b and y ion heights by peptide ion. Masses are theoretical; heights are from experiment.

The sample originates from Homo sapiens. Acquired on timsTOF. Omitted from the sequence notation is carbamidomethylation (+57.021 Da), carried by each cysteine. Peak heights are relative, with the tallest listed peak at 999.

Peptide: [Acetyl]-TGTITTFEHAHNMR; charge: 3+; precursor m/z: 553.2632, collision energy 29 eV
302.135|200 "b3"
306.159|226 "y2"
383.182|317 "y6 2+"
420.202|249 "y3"
447.704|446 "y7 2+"
516.266|100 "b5"
521.238|116 "y8 2+"
557.261|423 "y4"
571.762|475 "y9 2+"
622.285|999 "y10 2+"
628.298|200 "y5"
678.828|815 "y11 2+"
729.351|450 "y12 2+"
757.862|291 "y13 2+"
765.357|362 "y6"
894.400|171 "y7"
1041.468|188 "y8"
1142.516|291 "y9"
1243.564|107 "y10"

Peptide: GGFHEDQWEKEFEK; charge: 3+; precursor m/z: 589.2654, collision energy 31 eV
399.178|370 "b4"
423.224|410 "y3"
479.196|641 "b8 2+"
498.245|618 "y7 2+"
528.220|243 "b5"
552.266|260 "y4"
562.275|433 "y8 2+"
619.788|855 "y9 2+"
643.247|456 "b6"
672.286|739 "b11 2+"
680.361|445 "y5"
684.309|445 "y10 2+"
745.820|393 "b12 2+"
752.839|214 "y11 2+"
771.306|578 "b7"
809.404|999 "y6"
810.342|508 "b13 2+"
957.385|370 "b8"
995.483|335 "y7"
1086.427|300 "b9"
1123.542|231 "y8"
1367.611|179 "y10"

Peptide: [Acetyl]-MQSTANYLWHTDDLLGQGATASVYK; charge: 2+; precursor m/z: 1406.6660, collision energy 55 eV
310.176|999 "y2"
496.277|958 "y4"
981.500|591 "y10"
1094.584|516 "y11"
1207.668|283 "y12"

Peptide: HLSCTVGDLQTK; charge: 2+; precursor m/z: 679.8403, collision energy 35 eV
248.160|537 "y2"
251.150|537 "b2"
338.182|524 "b3"
376.219|481 "y3"
489.303|231 "y4"
604.330|293 "y5"
661.352|275 "y6"
698.329|406 "b6"
755.350|244 "b7"
760.420|531 "y7"
861.468|437 "y8"
870.377|543 "b8"
983.461|693 "b9"
1021.498|287 "y9"
1108.530|999 "y10"
1111.520|705 "b10"
1212.568|493 "b11"
1221.614|687 "y11"

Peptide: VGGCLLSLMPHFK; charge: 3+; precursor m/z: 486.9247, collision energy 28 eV
294.181|230 "y2"
374.149|256 "b4"
430.228|423 "y7 2+"
431.240|149 "y3"
486.770|350 "y8 2+"
487.233|367 "b5"
528.293|999 "y4"
659.333|218 "y5"
772.417|559 "y6"
800.433|359 "b8"
859.449|320 "y7"
972.534|329 "y8"
1085.618|205 "y9"

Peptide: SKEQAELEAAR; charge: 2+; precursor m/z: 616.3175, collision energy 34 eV
216.134|448 "b2"
246.156|618 "y2"
317.193|452 "y3"
345.177|999 "b3"
446.236|386 "y4"
473.235|174 "b4"
544.273|444 "b5"
559.320|634 "y5"
673.315|203 "b6"
688.362|912 "y6"
759.400|966 "y7"
786.399|240 "b7"
887.458|730 "y8"
915.442|431 "b8"
986.479|240 "b9"
1016.501|730 "y9"
1057.516|162 "b10"

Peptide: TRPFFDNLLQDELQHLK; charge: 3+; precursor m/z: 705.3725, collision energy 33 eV
382.690|461 "b6 2+"
384.224|999 "y6 2+"
397.256|165 "y3"
439.711|570 "b7 2+"
496.253|325 "b8 2+"
505.767|233 "y8 2+"
552.795|437 "b9 2+"
618.851|217 "y10 2+"
638.398|116 "y5"
649.346|377 "b5"
764.373|132 "b6"
767.441|393 "y6"
795.402|369 "b13 2+"
878.416|461 "b7"
882.468|189 "y7"
928.981|229 "y15 2+"
984.502|521 "b16 2+"
991.500|478 "b8"
1010.527|249 "y8"
1104.584|241 "b9"
1123.611|293 "y9"
1347.669|185 "b11"

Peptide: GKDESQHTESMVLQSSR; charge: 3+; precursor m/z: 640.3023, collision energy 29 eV
349.183|382 "y3"
430.193|950 "b4"
477.242|366 "y4"
590.326|528 "y5"
615.756|641 "b11 2+"
689.394|707 "y6"
809.878|999 "y14 2+"
867.392|837 "y15 2+"
907.467|731 "y8"

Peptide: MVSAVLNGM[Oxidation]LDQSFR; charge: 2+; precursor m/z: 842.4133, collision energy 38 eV
231.116|641 "b2"
318.148|462 "b3"
389.185|999 "b4"
409.219|710 "y3"
488.254|510 "b5"
537.278|420 "y4"
601.338|531 "b6"
652.305|531 "y5"
715.381|717 "b7"
765.389|317 "y6"
969.446|289 "y8"
1083.489|448 "y9"
1196.573|572 "y10"

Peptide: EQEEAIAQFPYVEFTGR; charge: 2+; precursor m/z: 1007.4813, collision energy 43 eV
258.108|724 "b2"
480.257|533 "y4"
516.194|791 "b4"
587.231|599 "b5"
609.299|466 "y5"
700.315|999 "b6"
708.367|991 "y6"
771.352|408 "b7"
871.431|782 "y7"
899.411|450 "b8"
968.484|724 "y8"
1046.479|358 "b9"
1115.552|383 "y9"
1243.611|466 "y10"
1314.648|450 "y11"
1405.663|516 "b12"
1498.769|375 "y13"

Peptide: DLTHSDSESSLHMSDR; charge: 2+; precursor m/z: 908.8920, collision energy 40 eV
467.225|999 "b4"
554.257|545 "b5"
645.277|984 "y5"
669.284|515 "b6"
885.358|613 "b8"
932.425|991 "y8"
1440.606|568 "b13"
1487.618|257 "y13"
1527.638|159 "b14"